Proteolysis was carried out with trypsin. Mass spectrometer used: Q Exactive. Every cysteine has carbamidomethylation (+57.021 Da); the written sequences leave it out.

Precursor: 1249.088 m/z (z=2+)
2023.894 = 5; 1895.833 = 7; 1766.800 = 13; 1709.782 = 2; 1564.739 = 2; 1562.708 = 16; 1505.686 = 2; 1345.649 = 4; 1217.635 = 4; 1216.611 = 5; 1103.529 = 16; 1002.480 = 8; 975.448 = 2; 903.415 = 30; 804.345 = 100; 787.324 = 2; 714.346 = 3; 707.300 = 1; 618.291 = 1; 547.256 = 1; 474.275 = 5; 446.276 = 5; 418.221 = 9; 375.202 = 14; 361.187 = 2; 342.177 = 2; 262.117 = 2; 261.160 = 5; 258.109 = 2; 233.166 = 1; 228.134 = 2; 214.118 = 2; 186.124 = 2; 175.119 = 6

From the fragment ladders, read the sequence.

The neutral mass of the precursor (m/z 1249.088, 2+) is 2496.161 Da.

y series, reading in from the C-terminus, initial value water plus a proton (19.018):
y1 175.119: +156.101 = R
y3 418.221: +243.102 = perhaps D + K, or D + Q, or E + N, or G + W (order unknown)
y4 547.256: +129.035 = E
y5 707.300: +160.044 = C(+57.02)
y6 804.345: +97.045 = P
y7 903.415: +99.070 = V
y8 1002.480: +99.065 = V
y9 1103.529: +101.049 = T
y10 1216.611: +113.082 = L/I
y11 1345.649: +129.038 = E
y12 1505.686: +160.037 = C(+57.02)
y13 1562.708: +57.022 = G
y14 1709.782: +147.074 = F
y15 1766.800: +57.018 = G
y16 1895.833: +129.033 = E
y17 2023.894: +128.061 = Q
How far from the last y ion to MH+? 473.27 = a stretch that the mass alone does not identify

We read the b series from the N-terminus, starting from a proton (1.007):
b2 261.160: +260.153 = perhaps F + L/I (order unknown)
b3 375.202: +114.042 = N
b4 474.275: +99.073 = V

Reading, N- to C-terminus: {260.153}NVQEGFGCELTVVPCE{243.102}R (unresolved stretches are given as masses). Read L as L or I.

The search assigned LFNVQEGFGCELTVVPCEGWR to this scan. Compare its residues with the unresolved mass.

LF weighs 260.152, for the gap of 260.153.
GW weighs 243.101, for the gap of 243.102.
Whole peptide: calculated 2496.157 Da, measured 2496.161.

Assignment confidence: 0.99
What each peak is: y_1 at 175.119, int. NV-CO at 186.124, int. NV at 214.118, int. VQ at 228.134, a_2 at 233.166, int. QE at 258.109, b_2 at 261.160, int. FN at 262.117, int. NVQ at 342.177, int. FNV at 361.187, b_3 at 375.202, y_3 at 418.221, a_4 at 446.276, b_4 at 474.275, y_4 at 547.256, y_5 at 707.300, b_6-NH3 at 714.346, y_6-NH3 at 787.324, y_6 at 804.345, y_7 at 903.415, b_9-NH3 at 975.448, y_8 at 1002.480, y_9 at 1103.529, y_10 at 1216.611, y_11 at 1345.649, y_12 at 1505.686, y_13 at 1562.708, y_14 at 1709.782, y_15 at 1766.800, y_16 at 1895.833, y_17 at 2023.894